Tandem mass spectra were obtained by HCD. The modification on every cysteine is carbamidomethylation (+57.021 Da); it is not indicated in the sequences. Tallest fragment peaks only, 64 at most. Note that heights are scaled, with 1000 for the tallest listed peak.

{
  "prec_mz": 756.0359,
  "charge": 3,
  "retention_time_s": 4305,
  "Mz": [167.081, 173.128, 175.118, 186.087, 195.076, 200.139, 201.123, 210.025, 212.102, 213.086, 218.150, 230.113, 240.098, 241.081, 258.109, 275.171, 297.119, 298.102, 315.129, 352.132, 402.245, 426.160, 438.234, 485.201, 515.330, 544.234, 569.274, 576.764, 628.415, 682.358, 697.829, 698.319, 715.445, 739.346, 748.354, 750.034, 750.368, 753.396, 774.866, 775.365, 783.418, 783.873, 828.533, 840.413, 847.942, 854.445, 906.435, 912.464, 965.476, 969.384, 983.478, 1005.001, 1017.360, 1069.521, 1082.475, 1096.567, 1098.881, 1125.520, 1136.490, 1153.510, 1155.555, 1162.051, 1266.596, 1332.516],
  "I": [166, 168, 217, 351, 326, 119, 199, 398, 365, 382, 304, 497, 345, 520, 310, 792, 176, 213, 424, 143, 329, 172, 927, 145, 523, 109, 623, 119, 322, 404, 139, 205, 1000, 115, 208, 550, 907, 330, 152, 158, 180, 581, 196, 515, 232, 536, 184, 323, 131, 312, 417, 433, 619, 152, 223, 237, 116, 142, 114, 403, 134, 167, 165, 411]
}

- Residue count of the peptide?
  It contains 20 residues.

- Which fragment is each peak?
  186.09 is internal GQ | 200.14 is y2-H2O | 201.12 is y2-NH3 | 218.15 is y2 | 230.11 is a2 | 240.10 is b2-H2O | 241.08 is b2-NH3 | 258.11 is b2 | 275.17 is y3 | 297.12 is b3-H2O | 298.10 is b3-NH3 | 315.13 is b3 | 352.13 is internal MYG | 426.16 is b4-NH3 | 438.23 is y4 | 485.20 is b8-NH3(2+) | 544.23 is internal EEER | 569.27 is y5 | 576.76 is b10-H2O(2+) | 682.36 is y6 | 697.83 is b12-H2O(2+) | 698.32 is b12-NH3(2+) | 748.35 is b13-H2O(2+) | 750.03 is precursor-H2O(3+) | 750.37 is precursor-NH3(3+) | 753.40 is y7 | 783.42 is y14(2+) | 783.87 is b14-H2O(2+) | 840.41 is b15-H2O(2+) | 847.94 is y15(2+) | 854.45 is y8 | 906.44 is b16-NH3(2+) | 912.46 is y16(2+) | 965.48 is y9-H2O | 969.38 is b8-NH3 | 983.48 is y9 | 1005.00 is y18(2+) | 1069.52 is y19(2+) | 1082.48 is b9-NH3 | 1096.57 is y10 | 1153.51 is b10-NH3 | 1266.60 is b11-NH3

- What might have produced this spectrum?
  QEGQEEERLALETALMYGAK (0.99)

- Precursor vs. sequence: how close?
  m/z calculated: 756.0388. Resulting error: -3.9 ppm.

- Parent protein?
  Coagulation factor XIII A chain (F13A1, P00488), residues 485 to 504.